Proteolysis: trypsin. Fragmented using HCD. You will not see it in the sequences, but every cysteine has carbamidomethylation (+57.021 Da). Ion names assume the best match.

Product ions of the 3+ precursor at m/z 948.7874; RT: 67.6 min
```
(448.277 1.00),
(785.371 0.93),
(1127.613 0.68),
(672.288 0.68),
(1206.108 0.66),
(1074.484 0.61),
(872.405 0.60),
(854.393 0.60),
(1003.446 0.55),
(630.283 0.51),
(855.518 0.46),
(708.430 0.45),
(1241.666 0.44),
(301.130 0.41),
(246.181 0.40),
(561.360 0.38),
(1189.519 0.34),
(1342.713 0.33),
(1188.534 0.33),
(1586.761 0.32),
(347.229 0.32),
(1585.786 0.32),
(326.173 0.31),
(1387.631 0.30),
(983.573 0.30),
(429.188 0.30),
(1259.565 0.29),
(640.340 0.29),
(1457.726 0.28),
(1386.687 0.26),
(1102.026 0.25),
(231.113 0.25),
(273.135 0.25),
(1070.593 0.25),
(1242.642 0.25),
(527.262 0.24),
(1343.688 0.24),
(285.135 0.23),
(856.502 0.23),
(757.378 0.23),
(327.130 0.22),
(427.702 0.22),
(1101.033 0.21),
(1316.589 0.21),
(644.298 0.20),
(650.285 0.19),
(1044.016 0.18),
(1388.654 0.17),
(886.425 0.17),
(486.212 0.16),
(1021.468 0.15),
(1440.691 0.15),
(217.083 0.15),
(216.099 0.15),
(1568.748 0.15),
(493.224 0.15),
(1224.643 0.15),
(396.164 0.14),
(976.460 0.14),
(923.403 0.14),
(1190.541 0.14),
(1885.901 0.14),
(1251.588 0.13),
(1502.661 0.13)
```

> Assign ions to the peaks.
y4 (448.277) | b7 (785.371) | y10 (1127.613) | b6 (672.288) | b10 (1074.484) | b8 (872.405) | b8-H2O (854.393) | b9 (1003.446) | b12++ (630.283) | y6 (708.430) | y11 (1241.666) | b2 (301.130) | y2 (246.181) | y5 (561.360) | y12 (1342.713) | b11 (1188.534) | y3 (347.229) | y15 (1585.786) | b14 (1387.631) | y8 (983.573) | b4 (429.188) | b12 (1259.565) | y13 (1457.726) | a2 (273.135) | y9 (1070.593) | a7 (757.378) | b8-H2O++ (427.702) | b13 (1316.589) | a6 (644.298) | b13-NH3++ (650.285) | b5 (486.212) | y13-NH3 (1440.691) | internal-DT (217.083) | internal-TN (216.099) | y15-NH3 (1568.748) | b9-H2O++ (493.224) | y11-NH3 (1224.643) | b23-NH3++ (1190.541) | b15 (1502.661)

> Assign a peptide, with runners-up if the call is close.
HYGAGWLSMANAGADTNGSQFFITTVK
Conf.: secure

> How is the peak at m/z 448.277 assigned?
m/z 448.277, ion y4, the last 4 residues (TTVK), charge 1+.

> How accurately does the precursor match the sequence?
A theoretical m/z of 948.7852 puts the error at +2.3 ppm.